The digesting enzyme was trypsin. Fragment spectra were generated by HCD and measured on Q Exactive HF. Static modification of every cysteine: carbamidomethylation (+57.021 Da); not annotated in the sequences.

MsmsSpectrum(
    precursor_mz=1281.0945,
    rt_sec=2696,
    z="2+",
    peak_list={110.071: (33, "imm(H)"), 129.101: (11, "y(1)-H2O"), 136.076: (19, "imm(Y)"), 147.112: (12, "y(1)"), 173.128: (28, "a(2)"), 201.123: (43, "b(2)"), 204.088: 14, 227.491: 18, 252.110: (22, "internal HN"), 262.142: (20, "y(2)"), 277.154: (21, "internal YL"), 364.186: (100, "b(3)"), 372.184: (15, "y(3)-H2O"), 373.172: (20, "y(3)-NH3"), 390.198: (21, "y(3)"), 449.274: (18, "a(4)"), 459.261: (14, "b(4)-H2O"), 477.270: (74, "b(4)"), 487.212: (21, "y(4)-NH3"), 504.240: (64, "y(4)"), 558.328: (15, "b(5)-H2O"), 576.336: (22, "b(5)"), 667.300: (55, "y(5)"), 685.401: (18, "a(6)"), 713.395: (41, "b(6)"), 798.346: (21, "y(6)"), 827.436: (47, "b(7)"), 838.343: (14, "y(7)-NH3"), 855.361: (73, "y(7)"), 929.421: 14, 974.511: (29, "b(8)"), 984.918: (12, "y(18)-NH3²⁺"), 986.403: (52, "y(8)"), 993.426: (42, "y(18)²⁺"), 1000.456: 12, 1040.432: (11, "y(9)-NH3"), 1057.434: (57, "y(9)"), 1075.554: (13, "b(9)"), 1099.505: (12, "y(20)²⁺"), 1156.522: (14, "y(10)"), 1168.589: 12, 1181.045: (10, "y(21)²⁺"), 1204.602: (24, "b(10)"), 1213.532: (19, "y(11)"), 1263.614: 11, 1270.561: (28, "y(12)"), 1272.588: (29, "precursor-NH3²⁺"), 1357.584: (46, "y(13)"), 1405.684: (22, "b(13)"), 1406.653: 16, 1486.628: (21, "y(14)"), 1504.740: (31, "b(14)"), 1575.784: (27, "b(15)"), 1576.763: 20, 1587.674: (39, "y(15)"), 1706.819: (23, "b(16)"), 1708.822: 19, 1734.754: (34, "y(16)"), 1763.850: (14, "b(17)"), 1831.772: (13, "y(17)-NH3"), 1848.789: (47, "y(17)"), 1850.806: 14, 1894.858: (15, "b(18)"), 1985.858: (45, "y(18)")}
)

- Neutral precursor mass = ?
  The value is 2560.174 Da, the product of (m/z − 1.00728) and 2.

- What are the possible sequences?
    TVYLVHNFTESGGVAMGMYNQDK [firm]

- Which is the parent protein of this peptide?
  Isocitrate dehydrogenase [NADP] cytoplasmic (IDH1, Q9XSG3), residues 165 to 187.

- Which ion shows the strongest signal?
  The identity of the m/z 364.186 peak is b(3): the first 3 residues (TVY), charge 1+.

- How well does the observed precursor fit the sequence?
  Calculated m/z: 1281.0936; error: +0.7 ppm.

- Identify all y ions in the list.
  y1, y2, y3, y4, y5, y6, y7, y8, y9, y10, y11, y12, y13, y14, y15, y16, y17, y18, y20 and y21.